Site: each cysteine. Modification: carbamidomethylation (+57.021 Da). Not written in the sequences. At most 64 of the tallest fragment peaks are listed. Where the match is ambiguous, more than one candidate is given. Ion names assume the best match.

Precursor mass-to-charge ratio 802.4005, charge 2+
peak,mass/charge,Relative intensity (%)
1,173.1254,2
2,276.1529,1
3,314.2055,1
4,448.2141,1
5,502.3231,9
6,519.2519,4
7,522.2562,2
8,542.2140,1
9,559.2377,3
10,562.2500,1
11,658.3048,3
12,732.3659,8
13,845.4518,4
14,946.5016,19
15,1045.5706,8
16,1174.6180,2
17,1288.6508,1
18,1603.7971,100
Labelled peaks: 448.21 y4+; 519.25 y5+; 732.37 y7+; 845.45 y8+; 946.50 y9+; 1045.57 y10+; 1174.62 y11+; 1288.65 y12+; 559.24 b5+; 658.30 b6+; 542.21 b5-NH3+; 1603.80 p+
Sequence: VSENEVTINVAEGSR
Reliability: near certain, 99%
Lower-ranked matches: none
Formula: C65H110N20O27; Calculated monoisotopic mass: 1602.7849 Da; Bond coverage: 8 of 14; Protein's organism: Cuniculiplasma divulgatum

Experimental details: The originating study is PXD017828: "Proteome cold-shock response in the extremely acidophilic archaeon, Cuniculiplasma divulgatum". Sample origin: Cuniculiplasma divulgatum. Proteins were proteolysed with trypsin.